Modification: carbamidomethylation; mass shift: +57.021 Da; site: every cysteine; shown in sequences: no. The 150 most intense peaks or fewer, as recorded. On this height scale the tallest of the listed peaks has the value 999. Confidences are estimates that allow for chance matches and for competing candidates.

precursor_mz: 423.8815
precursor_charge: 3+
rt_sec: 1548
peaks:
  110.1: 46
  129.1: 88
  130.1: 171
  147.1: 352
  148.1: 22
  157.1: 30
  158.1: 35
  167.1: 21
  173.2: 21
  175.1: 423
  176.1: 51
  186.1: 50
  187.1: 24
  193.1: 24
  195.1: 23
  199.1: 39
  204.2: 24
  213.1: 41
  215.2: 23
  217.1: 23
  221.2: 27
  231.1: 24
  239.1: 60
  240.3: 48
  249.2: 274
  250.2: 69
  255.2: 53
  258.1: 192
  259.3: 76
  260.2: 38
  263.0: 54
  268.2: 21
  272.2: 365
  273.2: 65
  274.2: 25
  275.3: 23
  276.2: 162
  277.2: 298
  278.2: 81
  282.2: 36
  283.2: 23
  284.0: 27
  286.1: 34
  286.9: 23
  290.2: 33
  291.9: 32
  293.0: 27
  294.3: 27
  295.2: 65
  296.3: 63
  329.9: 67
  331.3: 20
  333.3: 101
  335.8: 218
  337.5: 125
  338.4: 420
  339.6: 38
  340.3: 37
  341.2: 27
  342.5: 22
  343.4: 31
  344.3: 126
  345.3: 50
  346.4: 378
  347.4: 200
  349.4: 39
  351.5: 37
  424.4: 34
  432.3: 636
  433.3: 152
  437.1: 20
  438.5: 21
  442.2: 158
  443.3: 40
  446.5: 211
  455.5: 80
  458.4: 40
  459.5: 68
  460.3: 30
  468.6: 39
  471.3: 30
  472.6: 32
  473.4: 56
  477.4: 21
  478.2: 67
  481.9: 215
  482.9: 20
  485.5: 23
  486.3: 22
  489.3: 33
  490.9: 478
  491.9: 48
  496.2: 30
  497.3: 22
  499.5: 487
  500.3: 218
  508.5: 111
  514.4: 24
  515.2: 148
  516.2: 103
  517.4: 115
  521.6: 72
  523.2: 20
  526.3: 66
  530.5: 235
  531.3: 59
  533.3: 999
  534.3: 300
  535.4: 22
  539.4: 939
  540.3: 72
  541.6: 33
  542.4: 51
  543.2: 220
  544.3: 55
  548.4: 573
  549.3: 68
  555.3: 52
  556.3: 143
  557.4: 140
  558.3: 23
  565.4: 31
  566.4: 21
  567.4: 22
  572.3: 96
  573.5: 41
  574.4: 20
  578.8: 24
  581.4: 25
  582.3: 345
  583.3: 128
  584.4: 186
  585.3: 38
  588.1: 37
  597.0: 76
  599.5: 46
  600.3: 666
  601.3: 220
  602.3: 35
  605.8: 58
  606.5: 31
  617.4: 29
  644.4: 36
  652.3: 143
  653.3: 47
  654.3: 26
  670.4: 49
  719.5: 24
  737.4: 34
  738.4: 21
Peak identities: 175.1 [y1] | 432.3 [y4] | 533.3 [y5] | 335.8 [y6++] | 272.2 [b2] | 442.2 [b4] | 600.3 [b6] | 737.4 [b7] | 490.9 [b10++] | 548.4 [b11++] | 515.2 [y5-H2O] | 652.3 [y6-H2O] | 446.5 [b9-H2O++] | 481.9 [b10-H2O++] | 539.4 [b11-H2O++] | 129.1 [a1] | 499.5 [y10++ or b5] | 110.1 [imm. H] | 433.3 [y4 13C] | 443.3 [b4 13C] | 534.3 [y5 13C] | 601.3 [b6 13C] | 653.3 [y6-H2O 13C] | 738.4 [b7 13C]
What it could be:
1) RDGIGTHTAADR, probability 99%
Mods: none
Precursor error: +0.4 ppm
Intensity explained: 47%
Cleavages seen: 7 of 11
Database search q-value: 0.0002
Source protein: Leucine dehydrogenase (B9G79_08965, A0A1Z3N8C0)
Protein positions: 332-343
Organism: Bdellovibrio bacteriovorus
Measured neutral mass: 1268.623 Da

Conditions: Experimental condition: organism: Bdellovibrio bacteriovorus; material: cells; extract: sucrose gradient top fraction (soluble cytosolic proteins); method: LTQ Orbitrap Velos, CID, 120 min stepped gradient. Cleavage enzyme: trypsin. Fragmentation mode: CID. Fragment masses are of low resolution, good to about 0.5 m/z.